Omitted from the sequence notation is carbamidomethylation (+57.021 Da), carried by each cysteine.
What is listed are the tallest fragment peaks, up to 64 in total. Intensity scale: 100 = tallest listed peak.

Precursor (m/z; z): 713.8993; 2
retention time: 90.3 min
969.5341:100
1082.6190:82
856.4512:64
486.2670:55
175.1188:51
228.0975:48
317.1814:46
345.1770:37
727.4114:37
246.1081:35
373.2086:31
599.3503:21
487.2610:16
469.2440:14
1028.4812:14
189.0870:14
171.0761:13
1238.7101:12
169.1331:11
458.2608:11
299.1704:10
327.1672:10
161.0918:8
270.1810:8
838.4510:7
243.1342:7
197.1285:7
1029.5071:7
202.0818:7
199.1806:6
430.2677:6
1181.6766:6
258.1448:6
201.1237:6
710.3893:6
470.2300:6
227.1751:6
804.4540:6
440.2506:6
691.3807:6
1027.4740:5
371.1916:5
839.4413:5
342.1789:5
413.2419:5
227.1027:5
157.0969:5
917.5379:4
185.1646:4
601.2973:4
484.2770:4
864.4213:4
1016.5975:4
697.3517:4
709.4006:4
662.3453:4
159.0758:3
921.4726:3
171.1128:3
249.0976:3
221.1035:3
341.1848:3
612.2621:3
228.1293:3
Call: STGVILEQLPVDR (confident)
Mods: none
Elemental formula: C62H107N17O21
Precursor error: +0.9 ppm
Intensity explained: 80%
Backbone bonds with an ion: 9 of 12
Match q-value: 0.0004
Protein: Arginine biosynthesis bifunctional protein ArgJ (argJ, Q1LIN7)
Taxon: Cupriavidus metallidurans
Precursor neutral mass: 1425.784 Da
Order not fixed by the main ion series: S1-T2, P10-D12
Marked peaks: {"157.0969": "int(GV)", "159.0758": "int(TG)", "161.0918": "a2", "169.1331": "int(PV-CO)", "171.0761": "b2-H2O", "175.1188": "y1", "189.0870": "b2", "197.1285": "int(PV)", "199.1806": "int(IL-CO)", "227.1751": "int(IL)", "228.0975": "b3-H2O", "243.1342": "int(LE)", "246.1081": "b3", "258.1448": "int(TGV)", "270.1810": "int(GVI)", "317.1814": "a4", "327.1672": "b4-H2O", "345.1770": "b4", "371.1916": "int(LEQ)", "430.2677": "a5", "440.2506": "b5-H2O", "458.2608": "b5", "469.2440": "y4-NH3", "484.2770": "int(ILEQ)", "486.2670": "y4", "599.3503": "y5", "709.4006": "y6-H2O", "710.3893": "y6-NH3", "727.4114": "y6", "856.4512": "y7", "969.5341": "y8", "1082.6190": "y9", "1181.6766": "y10", "1238.7101": "y11"}

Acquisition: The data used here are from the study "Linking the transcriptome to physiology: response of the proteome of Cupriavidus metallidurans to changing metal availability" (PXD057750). Sample source (organism): Cupriavidus metallidurans CH34. The sample: medium: Tris-buffered mineral salt medium with sodium gluconate. Peptides were produced with trypsin as the protease. The instrument was Orbitrap Exploris 480, and the fragmentation method was HCD.